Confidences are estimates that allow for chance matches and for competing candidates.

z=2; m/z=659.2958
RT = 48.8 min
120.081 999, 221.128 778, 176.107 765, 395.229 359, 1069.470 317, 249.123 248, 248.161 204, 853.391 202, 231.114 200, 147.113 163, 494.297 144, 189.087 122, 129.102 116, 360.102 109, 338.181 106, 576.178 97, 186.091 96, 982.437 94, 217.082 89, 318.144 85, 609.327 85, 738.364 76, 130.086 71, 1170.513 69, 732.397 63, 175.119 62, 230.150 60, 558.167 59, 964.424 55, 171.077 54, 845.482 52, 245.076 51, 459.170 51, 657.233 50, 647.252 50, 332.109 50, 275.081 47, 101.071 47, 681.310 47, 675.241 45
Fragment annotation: 120.081: immonium F | 129.102: y(1)-H2O | 130.086: y(1)-NH3 | 147.113: y(1) | 171.077: internal TS-H2O | 189.087: internal TS | 217.082: internal SE | 221.128: a(2) | 230.150: y(2)-H2O | 231.114: b(2)-H2O | 245.076: internal ED | 248.161: y(2) | 249.123: b(2) | 318.144: b(3)-H2O | 332.109: internal SED | 360.102: internal DED | 395.229: y(3) | 459.170: internal DEDV | 494.297: y(4) | 609.327: y(5) | 738.364: y(6) | 853.391: y(7) | 964.424: y(8)-H2O | 982.437: y(8) | 1069.470: y(9) | 1170.513: y(10)
Candidate: FTSEDEDVFTK
Confidence: high, 99%
Runners-up: nothing close
Mods: none; Formula: C58H84N12O23; Precursor mass error: -0.1 ppm; Bonds covered: 10 of 10; Protein: Rod cGMP-specific 3',5'-cyclic phosphodiesterase subunit beta (Pde6b, P23440); Residues: 201-211; Termini: one end was not made by the enzyme; Residues the ladder does not order: none

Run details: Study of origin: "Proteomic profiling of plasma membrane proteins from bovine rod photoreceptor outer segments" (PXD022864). Organisms in this study: Bos taurus and Mus musculus. Conditions of this sample: material: retina serial section; section number: 2. The sample was digested using trypsin. Acquisition: HCD on Q Exactive HF.